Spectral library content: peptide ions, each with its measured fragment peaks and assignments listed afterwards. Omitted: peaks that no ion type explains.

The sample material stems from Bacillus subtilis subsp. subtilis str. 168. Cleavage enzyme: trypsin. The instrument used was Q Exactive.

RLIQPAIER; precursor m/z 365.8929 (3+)
- 101.071|39 <imm Q>
- 102.056|19 <imm E>
- 112.087|12 <imm R-17>
- 157.109|15 <y1-18>
- 158.092|17 <y1-17>
- 175.119|87 <y1>
- 242.198|21 <a2>
- 270.192|54 <b2>
- 282.182|6 <int PAI>
- 287.134|7 <y2-17>
- 293.173|4 <y5^2+>
- 304.161|23 <y2>
- 355.281|43 <a3>
- 383.277|100 <b3>
- 417.246|60 <y3>
- 483.339|13 <a4>
- 488.283|44 <y4>
- 494.306|7 <b4-17>
- 511.336|53 <b4>
- 585.335|81 <y5>
- 696.367|10 <y6-17>
Match probability: 0.99

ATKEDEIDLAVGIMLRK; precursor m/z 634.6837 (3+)
- 102.055|38 <imm E>
- 104.053|24 <imm M>
- 129.102|82 <y1-18>
- 130.086|8 <y1-17>
- 145.097|8 <a2>
- 147.113|13 <y1>
- 173.092|5 <b2>
- 416.295|5 <y3>
- 444.280|4 <y8^2+>
- 547.339|21 <y4>
- 660.419|13 <y5>
- 717.445|100 <y6>
- 816.513|34 <y7>
- 887.558|17 <y8>
- 902.409|48 <b8>
- 1015.502|5 <b9>
- 1086.525|9 <b10>
Match probability: 0.99

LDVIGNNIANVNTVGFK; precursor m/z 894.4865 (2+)
- 120.082|23 <imm F>
- 147.113|23 <y1>
- 229.119|32 <b2>
- 328.187|100 <b3>
- 351.203|38 <y3>
- 450.270|9 <y4>
- 551.320|10 <y5>
- 665.362|35 <y6>
- 709.354|9 <b7-17>
- 878.477|19 <y8>
- 949.516|66 <y9>
- 1062.596|19 <y10>
- 1347.703|49 <y13>
Match probability: 0.99

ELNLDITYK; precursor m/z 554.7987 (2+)
- 102.055|12 <a1>
- 129.102|73 <y1-18>
- 130.086|29 <y1-17>
- 136.076|57 <imm Y>
- 147.112|59 <y1>
- 200.139|13 <int LN-28>
- 215.139|100 <a2>
- 225.123|40 <b2-18>
- 228.134|19 <int LN>
- 243.133|19 <b2>
- 310.175|27 <y2>
- 339.167|47 <b3-18>
- 411.225|41 <y3>
- 524.305|31 <y4>
- 639.333|34 <y5>
- 752.411|8 <y6>
- 866.457|14 <y7>
Match probability: 0.99

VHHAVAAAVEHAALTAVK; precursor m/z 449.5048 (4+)
- 102.056|12 <imm E>
- 110.072|78 <imm H>
- 129.102|53 <y1-18>
- 130.087|60 <y1-17>
- 147.113|93 <y1>
- 201.124|100 <y4-17^2+>
- 214.119|21 <int AAA>
- 223.120|9 <b4^2+>
- 237.135|31 <b2>
- 242.149|8 <int AVA>
- 246.183|18 <y2>
- 272.652|18 <b5^2+>
- 313.189|8 <int AVAA>
- 317.219|8 <y3>
- 356.184|9 <b3-18>
- 374.195|42 <b3>
- 417.235|10 <a4>
- 418.264|12 <y4>
- 437.214|8 <int AVEH>
- 445.231|63 <b4>
- 461.261|8 <y9-18^2+>
- 516.306|86 <a5>
- 544.298|14 <b5>
- 602.388|17 <y6>
- 615.335|27 <b6>
- 626.356|11 <y13^2+>
- 673.427|32 <y7>
- 810.484|56 <y8>
- 939.519|11 <y9>
- 1038.594|10 <y10>
- 1109.628|24 <y11>
- 1180.665|8 <y12>
- 1264.649|10 <b13>
Match probability: 0.99

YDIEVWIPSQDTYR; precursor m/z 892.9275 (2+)
- 136.076|9 <imm Y>
- 159.092|7 <imm W>
- 175.119|7 <y1>
- 201.124|7 <int DI-28>
- 215.139|2 <int IE-28>
- 229.119|7 <int DI>
- 243.134|12 <int IE>
- 251.103|3 <a2>
- 272.175|2 <int WI-28>
- 279.098|15 <b2>
- 286.155|4 <int VW>
- 300.170|2 <int WI>
- 338.180|1 <y2>
- 342.203|6 <int IEV>
- 358.161|8 <int DIE>
- 364.187|2 <a3>
- 374.167|1 <b3-18>
- 392.182|12 <b3>
- 397.187|2 <int EVW-18>
- 415.199|5 <int EVW>
- 428.174|1 <int PSQD>
- 439.230|8 <y3>
- 457.229|6 <int DIEV>
- 493.229|4 <a4>
- 521.225|13 <b4>
- 528.281|4 <int IEVW>
- 592.296|2 <a5>
- 620.292|5 <b5>
- 806.373|6 <b6>
- 848.388|3 <y7-18>
- 849.375|3 <y7-17>
- 866.401|100 <y7>
- 919.453|2 <b7>
- 979.487|29 <y8>
- 1165.565|54 <y9>
- 1264.635|10 <y10>
- 1393.679|4 <y11>
Match probability: 0.99